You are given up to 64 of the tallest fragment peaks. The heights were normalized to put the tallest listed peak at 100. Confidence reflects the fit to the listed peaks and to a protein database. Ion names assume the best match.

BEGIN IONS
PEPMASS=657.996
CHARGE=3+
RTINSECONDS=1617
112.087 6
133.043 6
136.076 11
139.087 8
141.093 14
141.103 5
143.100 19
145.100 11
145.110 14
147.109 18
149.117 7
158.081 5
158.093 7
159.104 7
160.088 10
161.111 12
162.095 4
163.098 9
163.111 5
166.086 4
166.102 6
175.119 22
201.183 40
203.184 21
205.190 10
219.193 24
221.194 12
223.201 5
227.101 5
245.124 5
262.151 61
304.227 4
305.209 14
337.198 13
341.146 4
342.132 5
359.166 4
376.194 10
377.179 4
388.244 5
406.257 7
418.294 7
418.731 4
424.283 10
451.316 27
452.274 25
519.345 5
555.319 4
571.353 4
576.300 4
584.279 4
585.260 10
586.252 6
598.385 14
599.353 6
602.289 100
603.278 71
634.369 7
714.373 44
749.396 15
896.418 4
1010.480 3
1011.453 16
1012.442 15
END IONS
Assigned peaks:
451.316 y1 +K[+304.2054]
598.385 y2 +F
406.257 b1 +[+304.2054]-T
519.345 b2 +L
634.369 b3 +D
749.396 b4 +D
133.043 imm(C(cam))
Top candidate: [+304.2054]-TLDDM[+15.9949]C[+57.0215]GGGFFK[+304.2054] (confidence 0.90)
PTMs: an iTRAQ 8-plex tag on the N-terminus, oxidation on M5, carbamidomethylation on C6 and an iTRAQ 8-plex tag on K12
Calculated monoisotopic mass: 1970.9691 Da
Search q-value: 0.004
Protein's organism: Microcystis aeruginosa
Neutral mass: 1970.966 Da

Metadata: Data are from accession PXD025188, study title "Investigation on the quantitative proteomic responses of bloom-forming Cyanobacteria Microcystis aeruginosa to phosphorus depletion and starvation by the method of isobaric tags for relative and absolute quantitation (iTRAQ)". Sample species: Microcystis aeruginosa. The sample: strain: FACHB-905; material: cells; medium: BG-11 with varied phosphorus; time: 7 days; mixed conditions: phosphorus 5.4 mg/L (2 replicates), 0.054 mg/L (3 replicates), 0 mg/L (3 replicates); fraction: SCX fraction 6. The peptides come from proteins digested with trypsin. Which instrument and fragmentation? Q Exactive HF and HCD.